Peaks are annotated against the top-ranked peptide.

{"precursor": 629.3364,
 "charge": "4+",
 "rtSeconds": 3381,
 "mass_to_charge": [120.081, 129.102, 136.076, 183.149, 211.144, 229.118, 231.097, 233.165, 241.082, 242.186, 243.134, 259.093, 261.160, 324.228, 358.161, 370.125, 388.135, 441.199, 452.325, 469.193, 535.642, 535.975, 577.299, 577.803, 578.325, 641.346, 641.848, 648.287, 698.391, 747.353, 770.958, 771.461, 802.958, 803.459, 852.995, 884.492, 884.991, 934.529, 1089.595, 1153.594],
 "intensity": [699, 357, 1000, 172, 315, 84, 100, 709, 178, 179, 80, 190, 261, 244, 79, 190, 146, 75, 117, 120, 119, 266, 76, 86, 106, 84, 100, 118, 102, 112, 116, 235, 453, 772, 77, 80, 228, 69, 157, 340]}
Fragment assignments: immonium F (120.081); y1-H2O+ (129.102); immonium Y (136.076); int(PL-CO) (183.149); int(PL) (211.144); int(EV) (229.118); int(EE-CO) (231.097); a2+ (233.165); int(EE-H2O) (241.082); int(LK) (242.186); int(LE) (243.134); int(EE) (259.093); b2+ (261.160); int(PLL) (324.228); int(EEV) (358.161); int(EEE-H2O) (370.125); int(EEE) (388.135); int(PLLK) (452.325); y13+++ (535.642); y9++ (577.299); y9++ M+1 (577.803); y4+ (578.325); y10++ (641.346); y10++ M+1 (641.848); b5+ (648.287); b6+ (747.353); y13-CH4SO++ (770.958); y13++ (802.958); y13++ M+1 (803.459); y14++ (884.492); y9-CH4SO+ (1089.595); y9+ (1153.594)
Assignment: FLEEEVYPLLKPYESVM(ox)K(cam)VK (very low, 30%); alternatively FLEEEVYPLLKPYE(cam)SVM(ox)KVK (very low, 5%); alternatively another sequence or form (medium, 65%)
The fragments leave the site open.
Neutral mass: 2513.316 Da

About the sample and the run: The sample was sourced from Homo sapiens. Cleavage enzyme: trypsin. Spectra were recorded on Q Exactive using HCD fragmentation.